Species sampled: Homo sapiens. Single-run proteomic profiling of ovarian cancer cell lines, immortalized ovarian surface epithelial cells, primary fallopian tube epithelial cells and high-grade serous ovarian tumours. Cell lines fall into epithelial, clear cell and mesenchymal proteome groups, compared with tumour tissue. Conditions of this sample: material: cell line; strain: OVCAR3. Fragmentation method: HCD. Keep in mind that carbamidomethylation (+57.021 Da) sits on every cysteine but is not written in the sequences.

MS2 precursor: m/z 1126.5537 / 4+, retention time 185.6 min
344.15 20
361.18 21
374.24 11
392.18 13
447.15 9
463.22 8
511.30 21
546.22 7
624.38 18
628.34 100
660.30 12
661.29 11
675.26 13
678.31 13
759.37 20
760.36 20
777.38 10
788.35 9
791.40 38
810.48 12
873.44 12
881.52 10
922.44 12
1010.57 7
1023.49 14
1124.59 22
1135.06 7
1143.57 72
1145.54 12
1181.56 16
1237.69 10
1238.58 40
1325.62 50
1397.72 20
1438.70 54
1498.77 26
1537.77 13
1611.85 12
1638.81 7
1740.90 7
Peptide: (carb)-GIHETTFNSIMKCDVDIRKDLYANTVLSGGTTMYPGIADR - 0.90
Elemental formula: C193H308N54O64S3
Calculated monoisotopic mass: 4502.1669 Da
Precursor mass error: +4.2 ppm
Share of listed intensity explained: 48%
Bond coverage: 11 of 39
Precursor neutral mass: 4502.186 Da
Stretches of unproven order: G1-N24, G30-T31, P35-I37, A38-R40
Peak identities:
344.15 20 unknown
361.18 21 y3
374.24 11 unknown
392.18 13 internal-DLY
447.15 9 unknown
463.22 8 internal-DLYA
511.30 21 unknown
546.22 7 unknown
624.38 18 unknown
628.34 100 y6
660.30 12 unknown
661.29 11 unknown
675.26 13 unknown
678.31 13 unknown
759.37 20 unknown
760.36 20 unknown
777.38 10 unknown
788.35 9 unknown
791.40 38 y7
810.48 12 unknown
873.44 12 unknown
881.52 10 unknown
922.44 12 y8
1010.57 7 unknown
1023.49 14 y9
1124.59 22 unknown
1135.06 7 unknown
1143.57 72 unknown
1145.54 12 unknown
1181.56 16 y11
1237.69 10 unknown
1238.58 40 y12
1325.62 50 y13
1397.72 20 unknown
1438.70 54 y14
1498.77 26 unknown
1537.77 13 y15
1611.85 12 unknown
1638.81 7 y16
1740.90 7 unknown